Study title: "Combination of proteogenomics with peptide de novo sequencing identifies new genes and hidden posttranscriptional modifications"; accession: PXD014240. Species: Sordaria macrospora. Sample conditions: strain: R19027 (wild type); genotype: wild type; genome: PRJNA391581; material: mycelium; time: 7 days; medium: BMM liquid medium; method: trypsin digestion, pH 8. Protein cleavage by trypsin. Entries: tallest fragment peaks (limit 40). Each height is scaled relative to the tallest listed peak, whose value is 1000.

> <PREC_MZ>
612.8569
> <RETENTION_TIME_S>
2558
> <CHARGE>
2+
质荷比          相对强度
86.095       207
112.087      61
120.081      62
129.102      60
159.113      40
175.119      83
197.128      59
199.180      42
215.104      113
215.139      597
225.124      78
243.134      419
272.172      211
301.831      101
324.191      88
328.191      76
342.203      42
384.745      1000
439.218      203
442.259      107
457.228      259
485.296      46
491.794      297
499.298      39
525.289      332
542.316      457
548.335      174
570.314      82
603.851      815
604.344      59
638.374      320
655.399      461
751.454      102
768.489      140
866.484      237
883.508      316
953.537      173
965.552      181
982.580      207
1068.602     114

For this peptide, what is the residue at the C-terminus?
Arginine, symbol R.

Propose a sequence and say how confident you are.
EIVDILGGRPR 99%

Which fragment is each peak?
{"y1 +R": 175.119, "y2 +P": 272.172, "y4 +GR": 485.296, "y5 +G": 542.316, "y6 +L": 655.399, "y7 +I": 768.489, "y7²⁺": 384.745, "y8 +D": 883.508, "y8²⁺": 442.259, "y9 +V": 982.580, "y9²⁺": 491.794, "y10²⁺ +I": 548.335, "b2 +EI": 243.134, "b3 +V": 342.203, "b4 +D": 457.228, "b5 +I": 570.314, "b9": 953.537, "y5-NH3": 525.289, "y6-NH3": 638.374, "y7-NH3": 751.454, "y8-NH3": 866.484, "y9-NH3": 965.552, "b2-H2O": 225.124, "b3-H2O": 324.191, "b4-H2O": 439.218, "a2": 215.139, "parent-H2O²⁺": 603.851, "parent-NH3²⁺": 604.344, "int(VD)": 215.104, "Imm-L/I": 86.095, "Imm-R-NH3": 112.087}

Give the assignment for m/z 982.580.
m/z 982.580 is assigned as y9, that is, the last 9 residues (VDILGGRPR), charge 1+.

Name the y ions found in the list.
y1, y2, y4, y5, y6, y7, y8, y9 and y10.